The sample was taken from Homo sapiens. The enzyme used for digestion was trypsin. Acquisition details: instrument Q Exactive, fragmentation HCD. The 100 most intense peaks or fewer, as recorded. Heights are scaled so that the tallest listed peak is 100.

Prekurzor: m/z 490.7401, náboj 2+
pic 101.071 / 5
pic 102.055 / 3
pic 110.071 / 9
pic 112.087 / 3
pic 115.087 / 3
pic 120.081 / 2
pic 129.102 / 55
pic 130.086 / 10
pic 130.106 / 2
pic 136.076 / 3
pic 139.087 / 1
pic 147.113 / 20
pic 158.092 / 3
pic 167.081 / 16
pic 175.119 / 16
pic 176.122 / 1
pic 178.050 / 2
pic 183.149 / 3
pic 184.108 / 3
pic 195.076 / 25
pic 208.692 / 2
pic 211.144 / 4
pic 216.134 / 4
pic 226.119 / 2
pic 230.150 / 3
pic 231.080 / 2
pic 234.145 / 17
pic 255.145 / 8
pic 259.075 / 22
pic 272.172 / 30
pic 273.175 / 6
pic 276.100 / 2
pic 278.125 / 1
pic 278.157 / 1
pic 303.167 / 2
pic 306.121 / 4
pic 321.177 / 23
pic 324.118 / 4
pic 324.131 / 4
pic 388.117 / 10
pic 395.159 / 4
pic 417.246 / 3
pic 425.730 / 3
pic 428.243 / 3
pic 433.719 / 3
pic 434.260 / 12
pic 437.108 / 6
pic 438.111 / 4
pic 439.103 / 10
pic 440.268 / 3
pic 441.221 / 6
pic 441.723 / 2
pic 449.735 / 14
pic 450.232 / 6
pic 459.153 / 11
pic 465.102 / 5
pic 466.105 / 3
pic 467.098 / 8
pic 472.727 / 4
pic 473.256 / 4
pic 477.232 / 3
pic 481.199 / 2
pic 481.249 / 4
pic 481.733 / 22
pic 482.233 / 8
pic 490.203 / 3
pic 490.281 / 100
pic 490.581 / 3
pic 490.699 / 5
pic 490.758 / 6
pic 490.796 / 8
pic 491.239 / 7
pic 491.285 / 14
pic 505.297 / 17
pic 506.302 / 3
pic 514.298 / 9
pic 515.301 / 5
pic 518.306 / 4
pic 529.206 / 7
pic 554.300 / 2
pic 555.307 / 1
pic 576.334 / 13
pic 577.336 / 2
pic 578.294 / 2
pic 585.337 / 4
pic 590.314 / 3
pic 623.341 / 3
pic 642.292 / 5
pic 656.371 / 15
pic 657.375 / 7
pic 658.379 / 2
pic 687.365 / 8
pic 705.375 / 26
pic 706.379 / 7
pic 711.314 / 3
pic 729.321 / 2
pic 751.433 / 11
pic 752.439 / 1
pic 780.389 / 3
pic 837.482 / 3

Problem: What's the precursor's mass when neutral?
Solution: 979.466 Da, found by subtracting 1.00728 from the m/z and multiplying the difference by 2.

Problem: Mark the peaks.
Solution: {"147.113": "y1 +K", "234.145": "y2 +S", "321.177": "y3 +S", "434.260": "y4 +L", "505.297": "y5 +A", "576.334": "y6 +A", "705.375": "y7 +E", "276.100": "b2 +QM[+15.9949]", "129.102": "y1-H2O", "130.086": "y1-NH3", "216.134": "y2-H2O", "303.167": "y3-H2O", "687.365": "y7-H2O", "259.075": "b2-NH3", "388.117": "b3-NH3", "459.153": "b4-NH3", "529.206": "b5-H2O", "642.292": "b6-H2O", "729.321": "b7-H2O", "101.071": "a1", "481.733": "precursor-H2O^2", "102.055": "immonium E", "130.106": "y1-H2O M+1", "482.233": "precursor-H2O^2 M+1", "506.302": "y5 M+1", "577.336": "y6 M+1", "706.379": "y7 M+1"}

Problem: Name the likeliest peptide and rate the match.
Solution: QM[+15.9949]EAALSSK - 99%

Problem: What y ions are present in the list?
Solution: y1, y2, y3, y4, y5, y6 and y7.